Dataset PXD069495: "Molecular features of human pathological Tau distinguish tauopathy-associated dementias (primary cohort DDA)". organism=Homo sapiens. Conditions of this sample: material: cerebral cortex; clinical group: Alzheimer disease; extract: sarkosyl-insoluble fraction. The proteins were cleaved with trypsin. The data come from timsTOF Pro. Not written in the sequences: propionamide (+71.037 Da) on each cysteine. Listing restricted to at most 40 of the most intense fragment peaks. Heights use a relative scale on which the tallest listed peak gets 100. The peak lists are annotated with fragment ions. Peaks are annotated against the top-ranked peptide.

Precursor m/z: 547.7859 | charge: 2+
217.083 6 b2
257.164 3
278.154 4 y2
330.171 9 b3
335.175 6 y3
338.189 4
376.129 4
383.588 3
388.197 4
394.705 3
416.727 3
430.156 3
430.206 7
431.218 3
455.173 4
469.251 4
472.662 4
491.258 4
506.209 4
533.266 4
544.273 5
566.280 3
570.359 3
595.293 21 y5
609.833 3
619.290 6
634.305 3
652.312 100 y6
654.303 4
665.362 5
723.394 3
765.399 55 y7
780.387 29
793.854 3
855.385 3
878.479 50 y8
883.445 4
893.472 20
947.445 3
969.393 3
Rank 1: SELLGPYGMK
Confidence in the match: 99%
Other contenders: nothing close
Elemental formula: C49H79N11O15S; Calculated mass: 1093.5478 Da; Precursor error: +8.6 ppm; Intensity explained: 61%; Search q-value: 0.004; Protein match: Nck-associated protein 1 (NCKAP1, Q9Y2A7); Species: Homo sapiens; Cleavage: one end was not made by the enzyme